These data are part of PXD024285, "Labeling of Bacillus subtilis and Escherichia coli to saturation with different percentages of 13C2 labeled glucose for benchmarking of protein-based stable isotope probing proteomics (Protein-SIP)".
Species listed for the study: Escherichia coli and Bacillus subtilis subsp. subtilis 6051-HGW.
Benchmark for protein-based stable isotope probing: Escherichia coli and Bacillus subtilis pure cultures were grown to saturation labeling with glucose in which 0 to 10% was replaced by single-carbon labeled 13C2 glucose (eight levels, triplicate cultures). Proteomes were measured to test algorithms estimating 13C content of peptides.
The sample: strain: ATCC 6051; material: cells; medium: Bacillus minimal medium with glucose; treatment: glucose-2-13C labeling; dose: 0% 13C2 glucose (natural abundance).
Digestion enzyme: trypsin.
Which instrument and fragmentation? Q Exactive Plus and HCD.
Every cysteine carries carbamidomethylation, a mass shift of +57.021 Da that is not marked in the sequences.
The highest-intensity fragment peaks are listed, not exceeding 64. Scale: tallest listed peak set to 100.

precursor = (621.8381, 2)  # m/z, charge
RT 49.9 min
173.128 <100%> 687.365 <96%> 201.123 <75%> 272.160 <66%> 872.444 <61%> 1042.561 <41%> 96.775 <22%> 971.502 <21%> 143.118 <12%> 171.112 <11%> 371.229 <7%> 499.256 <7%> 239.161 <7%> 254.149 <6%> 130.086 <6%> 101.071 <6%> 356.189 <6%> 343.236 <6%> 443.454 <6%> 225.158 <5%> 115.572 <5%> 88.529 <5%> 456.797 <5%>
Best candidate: TVAVGQPSDQLK (confidence 90%)
Mods: none
Precursor mass error: +0.1 ppm
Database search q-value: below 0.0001
From protein: Uncharacterized peptidase YqhT (yqhT, P54518)
Protein positions: 227-238
Protein's organism: Bacillus subtilis
Neutral mass: 1241.662 Da
Ions assigned:
101.07 → imm. Q
130.09 → y1-NH3
143.12 → internal VA-CO
171.11 → internal VA
173.13 → a2
201.12 → b2
254.15 → b3-H2O
272.16 → b3
356.19 → internal AVGQ
371.23 → b4
687.37 → y6
872.44 → y8
971.50 → y9
1042.56 → y10